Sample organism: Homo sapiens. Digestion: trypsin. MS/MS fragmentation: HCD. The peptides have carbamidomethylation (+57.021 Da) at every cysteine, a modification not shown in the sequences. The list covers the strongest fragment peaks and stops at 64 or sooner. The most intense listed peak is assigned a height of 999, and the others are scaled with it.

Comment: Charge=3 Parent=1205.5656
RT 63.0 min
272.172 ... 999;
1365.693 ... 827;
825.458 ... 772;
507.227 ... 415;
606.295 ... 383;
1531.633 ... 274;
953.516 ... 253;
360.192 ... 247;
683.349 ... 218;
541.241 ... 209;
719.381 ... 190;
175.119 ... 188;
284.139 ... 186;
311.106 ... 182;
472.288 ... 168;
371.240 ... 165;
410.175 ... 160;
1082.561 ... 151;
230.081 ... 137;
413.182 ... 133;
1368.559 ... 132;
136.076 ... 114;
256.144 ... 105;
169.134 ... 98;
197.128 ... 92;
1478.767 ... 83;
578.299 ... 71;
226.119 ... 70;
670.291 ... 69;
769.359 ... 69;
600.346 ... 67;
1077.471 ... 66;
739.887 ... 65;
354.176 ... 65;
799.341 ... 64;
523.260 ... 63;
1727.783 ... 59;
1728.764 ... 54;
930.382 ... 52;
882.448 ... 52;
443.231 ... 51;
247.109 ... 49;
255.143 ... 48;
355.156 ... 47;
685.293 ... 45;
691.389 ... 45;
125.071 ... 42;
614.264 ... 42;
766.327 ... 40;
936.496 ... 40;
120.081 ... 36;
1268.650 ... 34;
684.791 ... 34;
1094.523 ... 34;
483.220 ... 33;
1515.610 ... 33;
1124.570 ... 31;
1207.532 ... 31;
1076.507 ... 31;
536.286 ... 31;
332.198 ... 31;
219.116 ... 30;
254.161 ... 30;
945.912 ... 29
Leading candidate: MPQEQGQMFQYYPVYM[Oxidation]VLPWEQPQQTVPR (confidence 99%)
Calculated monoisotopic mass: 3613.6833 Da | Matched intensity: 87%
Annotation:
272.172 ... 999 (y(2));
1365.693 ... 827 (y(11));
825.458 ... 772 (y(7));
507.227 ... 415 (int. PVYM[Oxidation]);
606.295 ... 383 (int. PVYM[Oxidation]V);
1531.633 ... 274 (b(12));
953.516 ... 253 (y(8));
360.192 ... 247 (int. YPV);
683.349 ... 218 (y(11)^2);
541.241 ... 209 (int. PWEQ);
719.381 ... 190 (int. PVYM[Oxidation]VL);
175.119 ... 188 (y(1));
284.139 ... 186 (int. PW);
311.106 ... 182 (int. YM[Oxidation]);
472.288 ... 168 (y(4));
371.240 ... 165 (y(3));
410.175 ... 160 (int. VYM[Oxidation]);
1082.561 ... 151 (y(9));
230.081 ... 137 (?);
413.182 ... 133 (int. PWE);
1368.559 ... 132 (b(11));
136.076 ... 114 (imm. Y);
256.144 ... 105 (int. PW-CO);
169.134 ... 98 (int. PV-CO);
197.128 ... 92 (int. PV);
1478.767 ... 83 (y(12));
578.299 ... 71 (?);
226.119 ... 70 (int. PQ);
670.291 ... 69 (?);
769.359 ... 69 (?);
600.346 ... 67 (y(5));
1077.471 ... 66 (?);
739.887 ... 65 (y(12)^2);
354.176 ... 65 (int. QPQ);
799.341 ... 64 (b(7));
523.260 ... 63 (int. YM[Oxidation]VL);
1727.783 ... 59 (?);
1728.764 ... 54 (?);
930.382 ... 52 (b(8));
882.448 ... 52 (?);
443.231 ... 51 (?);
247.109 ... 49 (int. M[Oxidation]V);
255.143 ... 48 (y(2)-NH3);
355.156 ... 47 (?);
685.293 ... 45 (?);
691.389 ... 45 (?);
125.071 ... 42 (?);
614.264 ... 42 (b(5));
766.327 ... 40 (?);
936.496 ... 40 (y(8)-NH3);
120.081 ... 36 (imm. F);
1268.650 ... 34 (?);
684.791 ... 34 (?);
1094.523 ... 34 (?);
483.220 ... 33 (int. PQEQ);
1515.610 ... 33 (?);
1124.570 ... 31 (?);
1207.532 ... 31 (?);
1076.507 ... 31 (?);
536.286 ... 31 (?);
332.198 ... 31 (?);
219.116 ... 30 (int. M[Oxidation]V-CO);
254.161 ... 30 (y(2)-H2O);
945.912 ... 29 (?)